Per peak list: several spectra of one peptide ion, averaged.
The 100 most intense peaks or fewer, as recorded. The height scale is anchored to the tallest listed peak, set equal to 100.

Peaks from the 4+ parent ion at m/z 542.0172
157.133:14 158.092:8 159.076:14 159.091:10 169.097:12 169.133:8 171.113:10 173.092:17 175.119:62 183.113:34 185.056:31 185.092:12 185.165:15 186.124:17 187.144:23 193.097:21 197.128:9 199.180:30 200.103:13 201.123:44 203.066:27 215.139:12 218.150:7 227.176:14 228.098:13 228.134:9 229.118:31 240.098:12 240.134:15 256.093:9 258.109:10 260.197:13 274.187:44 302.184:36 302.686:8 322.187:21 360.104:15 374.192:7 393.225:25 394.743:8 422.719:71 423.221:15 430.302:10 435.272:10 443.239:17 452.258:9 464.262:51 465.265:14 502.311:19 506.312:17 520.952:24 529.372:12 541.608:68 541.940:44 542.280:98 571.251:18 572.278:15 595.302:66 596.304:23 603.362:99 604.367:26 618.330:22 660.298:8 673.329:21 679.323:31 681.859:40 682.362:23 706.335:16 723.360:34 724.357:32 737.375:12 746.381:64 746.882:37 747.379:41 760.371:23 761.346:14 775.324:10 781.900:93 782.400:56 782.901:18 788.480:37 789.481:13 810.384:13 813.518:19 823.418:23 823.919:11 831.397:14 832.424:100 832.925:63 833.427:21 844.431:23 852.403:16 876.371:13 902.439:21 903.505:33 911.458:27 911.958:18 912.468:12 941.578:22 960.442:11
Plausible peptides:
1. LDDGTTAESTRN(deam)N(deam)GKPALFR (99%)
Modifications: deamidation on N12 and deamidation on N13 | Molecular formula: C90H145N27O35 | Monoisotopic mass: 2164.0396 Da | Bond coverage: 13 of 19 | Protein match: FKBP-type 16 kDa peptidyl-prolyl cis-trans isomerase (fkpB, P0AEM0) | Protein's organism: Escherichia coli
Peak labels:
| m/z | ion |
|---|---|
| 158.092 | y_1-NH3 |
| 159.076 | internal GT |
| 169.097 | internal PA |
| 173.092 | internal TA |
| 175.119 | y_1 |
| 186.124 | internal GK |
| 201.123 | a_2 |
| 229.118 | b_2 |
| 302.184 | y_5²⁺ |
| 302.686 | y_5²⁺ M+1 |
| 322.187 | y_2 |
| 394.743 | y_7²⁺ |
| 435.272 | y_3 |
| 452.258 | y_8²⁺ |
| 506.312 | y_4 |
| 603.362 | y_5 |
| 604.367 | y_5 M+1 |
| 681.859 | y_12²⁺ |
| 682.362 | y_12²⁺ M+1 |
| 737.375 | y_13-H2O²⁺ |
| 746.381 | y_13²⁺ |
| 746.882 | y_13²⁺ M+1 |
| 747.379 | y_13²⁺ M+2 |
| 781.900 | y_14²⁺ |
| 782.400 | y_14²⁺ M+1 |
| 782.901 | y_14²⁺ M+2 |
| 788.480 | y_7 |
| 789.481 | y_7 M+1 |
| 823.418 | y_15-H2O²⁺ |
| 823.919 | y_15-H2O²⁺ M+1 |
| 832.424 | y_15²⁺ |
| 832.925 | y_15²⁺ M+1 |
| 833.427 | y_15²⁺ M+2 |
| 903.505 | y_8 |
| 911.458 | y_17²⁺ |
| 911.958 | y_17²⁺ M+1 |
| 912.468 | y_17²⁺ M+2 |

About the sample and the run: The sample was sourced from Escherichia coli. Ion dissociation was performed by HCD.